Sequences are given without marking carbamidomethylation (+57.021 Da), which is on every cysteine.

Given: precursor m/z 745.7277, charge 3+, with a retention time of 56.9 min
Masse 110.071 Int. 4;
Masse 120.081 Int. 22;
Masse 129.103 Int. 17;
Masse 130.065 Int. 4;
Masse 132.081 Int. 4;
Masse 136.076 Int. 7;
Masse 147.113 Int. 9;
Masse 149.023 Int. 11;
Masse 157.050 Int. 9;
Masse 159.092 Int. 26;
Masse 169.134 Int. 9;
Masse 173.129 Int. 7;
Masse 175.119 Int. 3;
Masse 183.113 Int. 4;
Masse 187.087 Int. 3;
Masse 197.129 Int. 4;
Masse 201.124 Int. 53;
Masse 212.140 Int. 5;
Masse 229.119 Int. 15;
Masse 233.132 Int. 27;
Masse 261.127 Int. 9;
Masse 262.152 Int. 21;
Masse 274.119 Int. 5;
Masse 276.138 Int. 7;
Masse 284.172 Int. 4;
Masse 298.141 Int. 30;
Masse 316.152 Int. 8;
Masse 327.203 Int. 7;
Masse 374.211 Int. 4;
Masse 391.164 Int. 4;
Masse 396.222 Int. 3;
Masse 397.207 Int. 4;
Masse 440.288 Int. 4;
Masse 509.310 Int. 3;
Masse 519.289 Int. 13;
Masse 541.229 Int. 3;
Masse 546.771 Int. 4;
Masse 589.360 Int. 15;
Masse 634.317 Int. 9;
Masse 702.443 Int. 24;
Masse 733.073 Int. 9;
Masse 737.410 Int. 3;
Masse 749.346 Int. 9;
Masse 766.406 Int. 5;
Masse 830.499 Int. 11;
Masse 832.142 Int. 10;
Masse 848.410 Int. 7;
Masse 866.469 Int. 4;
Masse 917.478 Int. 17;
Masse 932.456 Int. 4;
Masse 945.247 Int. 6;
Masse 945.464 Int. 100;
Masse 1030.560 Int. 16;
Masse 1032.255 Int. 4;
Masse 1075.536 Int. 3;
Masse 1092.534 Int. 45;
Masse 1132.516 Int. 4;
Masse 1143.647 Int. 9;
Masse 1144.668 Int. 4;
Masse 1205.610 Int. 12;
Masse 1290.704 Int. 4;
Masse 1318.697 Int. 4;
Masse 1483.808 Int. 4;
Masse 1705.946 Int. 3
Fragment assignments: y8 = 945.464, internal LS = 201.124, y9 = 1092.534, internal DLS-18 = 298.141, F immonium = 120.081, y2 = 262.152, b9 = 917.478, b10 = 1030.560, internal DL = 229.119, y4 = 519.289, y10 = 1205.610, y6 = 749.346, internal PV-28 = 169.134, y5 = 634.317, b11 = 1143.647, internal DLS = 316.152, y7 = 848.410, b2 = 276.138, internal LGGV = 327.203, internal LS-28 = 173.129, b2-64 = 212.140, y14^2 = 766.406, b12 = 1290.704, b3 = 391.164, y16^2 = 866.469, y11 = 1318.697, internal LS-18 = 183.113, internal PV = 197.129, y9^2 = 546.771, y1 = 175.119
Proposed peptides:
  M[Oxidation]KDLSLGGVLLFPVDDKESR (almost certain, 99%)
Calculated monoisotopic mass: 2234.1617 Da
Precursor mass error: -0.2 ppm
Backbone bonds with an ion: 14 of 19
Precursor neutral mass: 2234.161 Da
Residues the ladder does not order: M1-K2, S5-L6, G7-V9, K17-E18

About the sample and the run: Derived from Homo sapiens. Enzyme: trypsin. How were the ions fragmented? By HCD.